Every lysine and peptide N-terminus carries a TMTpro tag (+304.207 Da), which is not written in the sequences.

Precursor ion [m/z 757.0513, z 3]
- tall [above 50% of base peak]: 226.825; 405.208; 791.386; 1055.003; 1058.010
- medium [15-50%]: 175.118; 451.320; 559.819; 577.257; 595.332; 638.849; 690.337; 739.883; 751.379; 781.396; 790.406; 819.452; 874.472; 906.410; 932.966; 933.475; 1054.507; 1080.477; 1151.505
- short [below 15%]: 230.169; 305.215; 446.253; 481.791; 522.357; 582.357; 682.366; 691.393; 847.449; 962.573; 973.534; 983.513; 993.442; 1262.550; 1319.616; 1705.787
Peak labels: y1 +R = 175.118 | y3 +TE = 405.208 | y5 +GD = 577.257 | y6 +I = 690.337 | y7 +T = 791.386 | y8 +D = 906.410 | y9 +S = 993.442 | y10 +S = 1080.477 | y11 +A = 1151.505 | b5^2 = 446.253 | b7^2 +VQ = 559.819 | b8^2 +A = 595.332 | b9^2 +S = 638.849 | b10^2 +S = 682.366 | b11^2 +D = 739.883 | b12^2 +T = 790.406 | b15^2 +IGD = 932.966 | y12-NH3 = 1262.550 | b5-NH3 = 874.472 | b6-NH3 = 973.534 | b12-H2O^2 = 781.396 | prec-NH3^3 = 751.379 | cleaved tag = 305.215 | b15^2 M+1 = 933.475
Peptide call: MRELGVQASSDTIGDTER [firm, 99%]
Mods: only the fixed ones; Precursor error: -0.9 ppm; Share of listed intensity explained: 59%; Bond coverage: 10 of 17; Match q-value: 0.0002; Observed mass: 2268.132 Da

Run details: Sample: Bdellovibrio bacteriovorus HD100. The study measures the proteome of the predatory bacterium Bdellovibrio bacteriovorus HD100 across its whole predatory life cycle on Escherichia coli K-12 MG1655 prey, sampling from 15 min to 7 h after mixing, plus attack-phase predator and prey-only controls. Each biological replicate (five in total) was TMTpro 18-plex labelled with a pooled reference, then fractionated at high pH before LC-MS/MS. Sample conditions: strain: HD100 and K-12 MG1655; material: cell pellet; genotype: wild type; medium: Ca/HEPES buffer. Proteolytic enzyme: trypsin. MS used: Orbitrap Fusion Lumos.